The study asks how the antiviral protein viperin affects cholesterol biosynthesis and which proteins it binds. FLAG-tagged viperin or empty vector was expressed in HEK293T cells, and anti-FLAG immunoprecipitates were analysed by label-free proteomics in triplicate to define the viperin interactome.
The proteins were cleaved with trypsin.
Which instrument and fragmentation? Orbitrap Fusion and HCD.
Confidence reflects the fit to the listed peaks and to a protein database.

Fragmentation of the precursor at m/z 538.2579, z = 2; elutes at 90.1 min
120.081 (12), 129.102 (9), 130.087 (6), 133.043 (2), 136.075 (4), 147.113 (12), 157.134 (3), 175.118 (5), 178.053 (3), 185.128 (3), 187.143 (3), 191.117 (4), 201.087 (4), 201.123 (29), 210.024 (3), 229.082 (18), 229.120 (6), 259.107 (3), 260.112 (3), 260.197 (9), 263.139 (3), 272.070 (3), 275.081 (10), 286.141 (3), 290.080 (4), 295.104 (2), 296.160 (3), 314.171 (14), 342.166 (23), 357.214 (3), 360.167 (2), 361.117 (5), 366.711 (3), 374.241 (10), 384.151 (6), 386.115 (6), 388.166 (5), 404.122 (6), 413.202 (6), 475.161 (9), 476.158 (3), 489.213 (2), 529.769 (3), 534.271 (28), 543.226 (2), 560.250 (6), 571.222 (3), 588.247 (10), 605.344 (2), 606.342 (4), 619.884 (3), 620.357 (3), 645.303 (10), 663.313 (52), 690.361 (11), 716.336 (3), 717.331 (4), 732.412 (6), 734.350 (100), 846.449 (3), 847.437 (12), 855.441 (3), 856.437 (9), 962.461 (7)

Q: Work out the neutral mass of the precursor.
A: The neutral mass is 1074.501 Da, from (m/z − 1.00728) × 2.

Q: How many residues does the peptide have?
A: 9 residues.

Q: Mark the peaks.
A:
147.113  y1
260.197  y2
374.241  y3
534.271  y4
663.313  y5
734.350  y6
847.437  y7
962.461  y8
229.082  b2
342.166  b3
413.202  b4
129.102  y1-H2O
130.087  y1-NH3
357.214  y3-NH3
645.303  y5-H2O
716.336  y6-H2O
717.331  y6-NH3
201.087  a2
314.171  a3
157.134  internal-LA-CO
185.128  internal-LA
201.123  internal-DL-CO
229.120  internal-DL
272.070  internal-EC[Carbamidomethyl]-H2O
275.081  internal-C[Carbamidomethyl]N
290.080  internal-EC[Carbamidomethyl]
361.117  internal-AEC[Carbamidomethyl]
386.115  internal-EC[Carbamidomethyl]N-H2O
388.166  internal-C[Carbamidomethyl]NI
404.122  internal-EC[Carbamidomethyl]N
475.161  internal-AEC[Carbamidomethyl]N
133.043  imm C(cam)

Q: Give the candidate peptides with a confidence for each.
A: [Acetyl]-ADLAEC[Carbamidomethyl]NIK, firm

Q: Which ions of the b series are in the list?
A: b2, b3 and b4.

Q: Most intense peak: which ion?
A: m/z 734.350 = y6; the last 6 residues (AECNIK), charge 1+.

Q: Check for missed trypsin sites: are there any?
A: Missed cleavages: none.

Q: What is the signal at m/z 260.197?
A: m/z 260.197 represents y2, namely the last 2 residues (IK), charge 1+.